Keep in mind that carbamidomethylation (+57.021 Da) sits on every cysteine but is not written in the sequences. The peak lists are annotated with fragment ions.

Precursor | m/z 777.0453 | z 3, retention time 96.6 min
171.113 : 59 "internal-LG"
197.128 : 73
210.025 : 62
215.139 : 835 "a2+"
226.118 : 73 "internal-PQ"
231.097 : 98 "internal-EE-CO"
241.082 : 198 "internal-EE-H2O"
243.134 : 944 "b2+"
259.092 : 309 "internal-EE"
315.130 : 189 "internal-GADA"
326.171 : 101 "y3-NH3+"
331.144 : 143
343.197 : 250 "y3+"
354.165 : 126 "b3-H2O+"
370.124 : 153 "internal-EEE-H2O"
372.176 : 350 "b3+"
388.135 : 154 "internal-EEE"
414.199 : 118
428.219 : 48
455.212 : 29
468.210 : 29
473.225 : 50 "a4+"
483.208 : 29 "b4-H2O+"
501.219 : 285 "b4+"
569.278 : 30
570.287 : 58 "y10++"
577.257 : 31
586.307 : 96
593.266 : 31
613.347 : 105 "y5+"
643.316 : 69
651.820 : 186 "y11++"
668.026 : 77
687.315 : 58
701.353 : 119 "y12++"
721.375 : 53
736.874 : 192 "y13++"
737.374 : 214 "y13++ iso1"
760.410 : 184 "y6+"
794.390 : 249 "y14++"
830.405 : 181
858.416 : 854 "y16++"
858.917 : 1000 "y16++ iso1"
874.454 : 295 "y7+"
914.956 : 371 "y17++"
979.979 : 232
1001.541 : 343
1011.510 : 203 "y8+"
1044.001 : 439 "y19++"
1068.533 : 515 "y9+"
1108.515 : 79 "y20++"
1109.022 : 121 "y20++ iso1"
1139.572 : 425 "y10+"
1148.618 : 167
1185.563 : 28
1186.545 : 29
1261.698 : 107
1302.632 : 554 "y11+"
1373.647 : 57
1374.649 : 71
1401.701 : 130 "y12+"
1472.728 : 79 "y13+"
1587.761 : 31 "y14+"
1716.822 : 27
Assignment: IEEELGADAVYAGHNFRNPQV [almost certain, 98%]
Modifications: none
Calculated mass: 2328.1135 Da
Error: +0.3 ppm
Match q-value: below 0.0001
Residues whose order the peaks leave open: G6-A7, R17-N18, P19-V21

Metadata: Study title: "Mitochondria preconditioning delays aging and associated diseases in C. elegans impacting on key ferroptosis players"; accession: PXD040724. Taxonomy: Caenorhabditis elegans. About 4000 worms per sample lysed with a TissueLyser II, in-solution tryptic digestion, micro-SPE clean-up, LC-MS/MS on a Q Exactive. The sample: material: whole worms; extract: tryptic digest of worm lysate. Digestion protease: trypsin. Instrument of acquisition: Q Exactive.